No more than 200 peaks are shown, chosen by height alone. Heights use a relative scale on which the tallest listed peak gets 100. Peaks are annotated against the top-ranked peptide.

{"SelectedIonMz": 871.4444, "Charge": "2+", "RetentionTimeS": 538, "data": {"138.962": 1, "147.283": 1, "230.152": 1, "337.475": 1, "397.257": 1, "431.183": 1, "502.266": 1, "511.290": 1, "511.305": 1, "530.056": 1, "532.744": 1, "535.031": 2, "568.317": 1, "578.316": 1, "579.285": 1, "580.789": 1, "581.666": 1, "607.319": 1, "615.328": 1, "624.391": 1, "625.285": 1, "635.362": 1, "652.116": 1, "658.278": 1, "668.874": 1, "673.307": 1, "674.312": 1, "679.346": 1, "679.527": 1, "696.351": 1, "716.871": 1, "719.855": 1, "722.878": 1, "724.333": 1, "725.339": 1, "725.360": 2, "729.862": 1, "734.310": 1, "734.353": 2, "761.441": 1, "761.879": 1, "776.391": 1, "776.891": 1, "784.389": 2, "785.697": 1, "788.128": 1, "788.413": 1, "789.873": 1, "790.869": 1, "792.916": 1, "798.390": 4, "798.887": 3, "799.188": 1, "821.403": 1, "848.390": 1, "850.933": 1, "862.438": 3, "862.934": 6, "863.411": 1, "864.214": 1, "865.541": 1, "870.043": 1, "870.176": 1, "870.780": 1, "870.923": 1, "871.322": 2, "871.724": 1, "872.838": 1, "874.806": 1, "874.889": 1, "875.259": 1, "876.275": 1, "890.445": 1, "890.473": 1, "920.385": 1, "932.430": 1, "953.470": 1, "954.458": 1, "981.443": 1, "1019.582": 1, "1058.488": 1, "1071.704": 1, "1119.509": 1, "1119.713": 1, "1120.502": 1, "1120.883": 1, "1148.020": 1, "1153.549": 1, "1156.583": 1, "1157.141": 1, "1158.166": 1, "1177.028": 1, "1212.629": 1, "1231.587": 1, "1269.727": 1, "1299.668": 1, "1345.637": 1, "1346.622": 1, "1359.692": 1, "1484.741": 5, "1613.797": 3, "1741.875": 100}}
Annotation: [(397.257, "y3"), (511.305, "y4"), (624.391, "y5"), (761.441, "y6"), (890.473, "y7"), (578.316, "y9++"), (1212.629, "y10"), (1299.668, "y11"), (1484.741, "y13"), (724.333, "b7"), (981.443, "b9"), (1231.587, "b11"), (1345.637, "b12"), (673.307, "b12++"), (729.862, "b13++"), (798.390, "b14++"), (734.353, "y13-NH3++"), (789.873, "b14-NH3++"), (230.152, "a2"), (862.438, "prec-H2O++"), (862.934, "prec-NH3++"), (1741.875, "prec"), (725.339, "b7 isotope"), (798.887, "b14++ isotope")]
Sequence: (cam)-TVQGSGHQEHINIHK (fair, 65%)
Measured neutral mass: 1740.874 Da

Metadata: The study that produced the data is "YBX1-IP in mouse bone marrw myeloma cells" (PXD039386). Sample source (organism): Mus musculus. The sample: material: bone marrow myeloma cells; treatment: immunoprecipitation with anti-YBX1 antibody; extract: YBX1 immunoprecipitate, in-gel trypsin digest. Protein digestion was performed with trypsin. Peptides were fragmented with CID and the spectra were recorded on Q Exactive HF.